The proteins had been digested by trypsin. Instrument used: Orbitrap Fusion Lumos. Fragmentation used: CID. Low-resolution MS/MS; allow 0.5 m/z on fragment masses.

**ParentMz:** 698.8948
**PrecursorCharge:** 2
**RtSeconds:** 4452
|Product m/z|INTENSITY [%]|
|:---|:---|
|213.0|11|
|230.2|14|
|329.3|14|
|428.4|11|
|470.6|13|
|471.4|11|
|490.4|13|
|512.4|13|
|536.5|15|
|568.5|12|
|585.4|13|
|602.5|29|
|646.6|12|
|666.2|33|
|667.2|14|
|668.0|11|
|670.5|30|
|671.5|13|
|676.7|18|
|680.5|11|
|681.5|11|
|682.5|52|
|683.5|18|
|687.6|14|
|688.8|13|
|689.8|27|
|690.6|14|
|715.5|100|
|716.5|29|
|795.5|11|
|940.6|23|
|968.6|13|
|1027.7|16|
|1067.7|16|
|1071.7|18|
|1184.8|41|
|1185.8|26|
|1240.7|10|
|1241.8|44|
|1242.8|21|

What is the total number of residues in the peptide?
It has 11 residues.

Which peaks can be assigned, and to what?
585.4 is y5; 682.5 is y6; 795.5 is y7; 602.5 is b4; 715.5 is b5; 940.6 is b7; 1071.7 is b8; 1184.8 is b9; 1241.8 is b10; 687.6 is a5; 689.8 is prec-H2O 2+; 683.5 is y6 isotope; 716.5 is b5 isotope; 1185.8 is b9 isotope; 1242.8 is b10 isotope

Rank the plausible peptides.
[TMT6plex]-ASTILPQMIGH 99%